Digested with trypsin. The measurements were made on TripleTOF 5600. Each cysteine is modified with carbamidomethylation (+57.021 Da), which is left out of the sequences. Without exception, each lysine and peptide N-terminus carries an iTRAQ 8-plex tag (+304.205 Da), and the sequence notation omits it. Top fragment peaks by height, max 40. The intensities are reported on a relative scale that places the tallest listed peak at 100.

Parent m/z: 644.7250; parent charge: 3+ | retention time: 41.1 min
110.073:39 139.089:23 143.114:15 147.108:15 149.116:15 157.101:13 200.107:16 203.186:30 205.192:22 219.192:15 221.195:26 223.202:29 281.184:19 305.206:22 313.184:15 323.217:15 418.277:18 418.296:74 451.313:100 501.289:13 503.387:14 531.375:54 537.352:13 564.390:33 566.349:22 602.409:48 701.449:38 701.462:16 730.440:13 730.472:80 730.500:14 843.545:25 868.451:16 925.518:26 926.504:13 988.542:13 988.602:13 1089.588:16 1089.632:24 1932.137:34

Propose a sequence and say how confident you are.
* ILAQITGTEHLK, 0.99

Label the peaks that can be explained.
110.073 = H immonium | 313.184 = int LAQ | 418.296 = b1 | 451.313 = y1 | 503.387 = a2 | 531.375 = b2 | 564.390 = y2 | 602.409 = b3 | 701.462 = y3 | 730.472 = b4 | 843.545 = b5 | 1089.632 = y7

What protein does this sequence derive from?
PDZ and LIM domain 5 (PDLIM5, A0ABI7XWW3), residues 285 to 296.